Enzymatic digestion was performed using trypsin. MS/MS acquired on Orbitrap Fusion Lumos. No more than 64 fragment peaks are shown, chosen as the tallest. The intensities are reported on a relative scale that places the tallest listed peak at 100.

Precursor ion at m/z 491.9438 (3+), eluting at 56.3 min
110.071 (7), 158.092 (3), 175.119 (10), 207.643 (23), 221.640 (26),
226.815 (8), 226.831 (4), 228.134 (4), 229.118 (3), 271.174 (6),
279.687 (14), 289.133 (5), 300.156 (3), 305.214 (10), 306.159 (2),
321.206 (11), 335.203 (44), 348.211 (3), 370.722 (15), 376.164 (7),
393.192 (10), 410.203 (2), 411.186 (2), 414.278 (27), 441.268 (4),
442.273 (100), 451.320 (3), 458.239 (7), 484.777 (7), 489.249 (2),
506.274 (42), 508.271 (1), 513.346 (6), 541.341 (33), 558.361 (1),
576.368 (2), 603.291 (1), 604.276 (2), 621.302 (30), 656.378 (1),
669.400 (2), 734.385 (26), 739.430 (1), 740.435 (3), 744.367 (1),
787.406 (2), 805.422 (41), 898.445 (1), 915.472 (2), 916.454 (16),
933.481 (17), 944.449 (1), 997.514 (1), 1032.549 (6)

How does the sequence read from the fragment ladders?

Converting the precursor at m/z 491.9438 (3+) to neutral mass gives 1472.810 Da.

The y ladder begins at 19.018 (water plus a proton) and is read from the C-terminus:
y1 175.119: +156.101 = R
y2 306.159: +131.040 = M
y3 393.192: +87.033 = S
y4 506.274: +113.082 = L/I
y5 621.302: +115.028 = D
y6 734.385: +113.083 = L/I
y7 805.422: +71.037 = A
y8 933.481: +128.059 = Q
y9 1032.549: +99.068 = V
Difference between MH+ and the last y ion: 441.27 = H with the terminal +304.21

Take a proton (1.007) as the start and read the b series from the N-terminus:
b1 442.273: +441.266 = H with the terminal +304.21
b2 541.341: +99.068 = V
b3 669.400: +128.059 = Q
b4 740.435: +71.035 = A

Answer: the peptide is [TMTpro]-HVQALDLSMR, with calculated mass 1472.809 Da. Caveat: nothing in these steps tells L from I.

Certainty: very high, 99%
Fragment matches: 110.071 (imm. H), 158.092 (y1-17), 175.119 (y1), 221.640 (b1^2), 228.134 (internal VQ), 229.118 (internal LD), 271.174 (b2^2), 289.133 (y2-17), 300.156 (internal ALD), 305.214 (intact tag), 306.159 (y2), 335.203 (b3^2), 370.722 (b4^2), 376.164 (y3-17), 393.192 (y3), 414.278 (a1), 442.273 (b1), 458.239 (y8-18^2), 484.777 (b6^2), 489.249 (y4-17), 506.274 (y4), 513.346 (a2), 541.341 (b2), 603.291 (y5-18), 604.276 (y5-17), 621.302 (y5), 669.400 (b3), 734.385 (y6), 740.435 (b4), 787.406 (y7-18), 805.422 (y7), 915.472 (y8-18), 916.454 (y8-17), 933.481 (y8), 1032.549 (y9)